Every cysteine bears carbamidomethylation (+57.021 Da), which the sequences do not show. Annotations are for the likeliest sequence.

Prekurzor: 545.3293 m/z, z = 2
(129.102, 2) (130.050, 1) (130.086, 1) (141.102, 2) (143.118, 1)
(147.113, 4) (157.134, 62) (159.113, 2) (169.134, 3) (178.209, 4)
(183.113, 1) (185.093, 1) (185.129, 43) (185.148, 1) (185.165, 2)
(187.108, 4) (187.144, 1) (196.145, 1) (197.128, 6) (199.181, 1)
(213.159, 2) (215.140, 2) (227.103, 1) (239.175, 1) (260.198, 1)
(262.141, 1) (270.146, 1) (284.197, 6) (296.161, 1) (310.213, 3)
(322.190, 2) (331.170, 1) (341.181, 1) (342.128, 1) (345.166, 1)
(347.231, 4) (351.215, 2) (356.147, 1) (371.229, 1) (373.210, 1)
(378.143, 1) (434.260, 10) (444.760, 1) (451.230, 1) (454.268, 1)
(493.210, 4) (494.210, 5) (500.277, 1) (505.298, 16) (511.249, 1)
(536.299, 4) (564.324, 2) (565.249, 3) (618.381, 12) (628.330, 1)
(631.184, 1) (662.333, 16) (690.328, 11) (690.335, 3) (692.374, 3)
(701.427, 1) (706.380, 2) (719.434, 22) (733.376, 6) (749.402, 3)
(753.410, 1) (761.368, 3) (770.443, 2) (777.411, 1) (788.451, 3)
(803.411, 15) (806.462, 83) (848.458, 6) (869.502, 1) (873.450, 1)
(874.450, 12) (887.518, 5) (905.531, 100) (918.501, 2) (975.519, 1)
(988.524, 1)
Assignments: [(129.10, "y1-H2O"), (130.09, "y1-NH3"), (147.11, "y1"), (157.13, "a2"), (159.11, "VS-CO internal"), (185.13, "b2"), (185.17, "IV-CO internal"), (187.11, "VS internal"), (187.14, "TL-CO internal"), (197.13, "TL-H2O internal"), (213.16, "IV internal"), (215.14, "TL internal"), (260.20, "y2"), (284.20, "b3"), (347.23, "y3"), (351.22, "y7-H2O++"), (371.23, "b4"), (373.21, "STLA internal"), (434.26, "y4"), (444.76, "y9-NH3++"), (454.27, "b5-H2O"), (505.30, "y5"), (618.38, "y6"), (701.43, "y7-H2O"), (719.43, "y7"), (788.45, "y8-H2O"), (806.46, "y8"), (887.52, "y9-H2O"), (905.53, "y9")]
What it could be:
#1 AIVSTLASSLK: almost certain, 99%
Modified residues: none
Elemental formula: C48H88N12O16
Monoisotopic mass: 1088.6441 Da
Precursor error: -0.1 ppm
Share of listed intensity explained: 73%
Bonds covered: 9 of 10
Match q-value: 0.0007
From protein: Protein penguin (LOC113492123, A0A7E5VAD4)
Observed mass: 1088.644 Da

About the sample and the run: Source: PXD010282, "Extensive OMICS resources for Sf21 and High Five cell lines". Organisms in this study: Spodoptera frugiperda and Trichoplusia ni. The sample: strain: High Five; material: cells; extract: tryptic peptides, high pH reversed-phase prefractionated; method: MaxQuant Andromeda peak list, HCD FTMS. Enzyme: trypsin. The software merged each recognised isotope cluster into one peak at charge 1.